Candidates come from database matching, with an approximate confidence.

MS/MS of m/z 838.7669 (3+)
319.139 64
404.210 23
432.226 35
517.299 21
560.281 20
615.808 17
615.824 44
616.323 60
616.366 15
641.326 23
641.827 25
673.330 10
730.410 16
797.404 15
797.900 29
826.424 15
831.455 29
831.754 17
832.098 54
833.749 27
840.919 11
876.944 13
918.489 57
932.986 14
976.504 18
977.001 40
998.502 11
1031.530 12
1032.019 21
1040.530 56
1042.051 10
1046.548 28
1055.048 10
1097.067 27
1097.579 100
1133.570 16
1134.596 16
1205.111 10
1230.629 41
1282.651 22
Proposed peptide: unidentified

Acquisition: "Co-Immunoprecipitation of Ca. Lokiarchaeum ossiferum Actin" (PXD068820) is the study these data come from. Organism(s): Candidatus Lokiarchaeum ossiferum. The sample: material: formaldehyde-crosslinked cell lysate; treatment: anti-Lokiactin antibody pull-down; extract: immunoprecipitation, on-bead digest. The proteins had been digested by trypsin. The data come from timsTOF HT.